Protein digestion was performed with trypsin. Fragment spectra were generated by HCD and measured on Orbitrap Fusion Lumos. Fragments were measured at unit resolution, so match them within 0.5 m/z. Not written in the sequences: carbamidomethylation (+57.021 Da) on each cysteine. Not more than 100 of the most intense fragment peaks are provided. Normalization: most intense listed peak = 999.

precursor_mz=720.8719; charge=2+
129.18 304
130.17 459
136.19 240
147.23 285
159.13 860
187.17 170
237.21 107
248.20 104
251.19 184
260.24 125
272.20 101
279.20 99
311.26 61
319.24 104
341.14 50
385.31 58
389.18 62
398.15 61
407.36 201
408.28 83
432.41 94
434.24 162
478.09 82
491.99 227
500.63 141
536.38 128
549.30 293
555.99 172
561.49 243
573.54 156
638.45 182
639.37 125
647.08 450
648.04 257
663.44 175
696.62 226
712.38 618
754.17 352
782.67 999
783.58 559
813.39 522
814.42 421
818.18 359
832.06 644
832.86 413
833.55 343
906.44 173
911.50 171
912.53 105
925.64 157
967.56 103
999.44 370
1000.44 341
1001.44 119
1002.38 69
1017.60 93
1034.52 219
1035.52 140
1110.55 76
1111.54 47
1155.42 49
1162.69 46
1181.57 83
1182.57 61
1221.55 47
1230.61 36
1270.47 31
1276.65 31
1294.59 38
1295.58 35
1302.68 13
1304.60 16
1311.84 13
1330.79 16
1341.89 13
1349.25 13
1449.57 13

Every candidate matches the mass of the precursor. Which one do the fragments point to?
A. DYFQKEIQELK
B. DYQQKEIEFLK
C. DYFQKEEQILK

B (DYQQKEIEFLK). b and y ions with a match: 9 for A, 12 for B and 8 for C.

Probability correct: 99%
Fragment ions:
y(1)-17	130.17
y(1)-18	129.18
y(1)	147.23
imm. Y	136.19
b(8)	1034.52
y(3)	407.36
a(2)	251.19
b(5)	663.44
b(8)+i	1035.52
y(4)	536.38
y(2)	260.24
b(2)	279.20
y(8)-17 or b(8)-17	1017.60
b(9)	1181.57
b(3)-18	389.18
b(9)+i	1182.57
y(9)	1162.69
b(10)	1294.59
b(10)+i	1295.58
b(10)-18	1276.65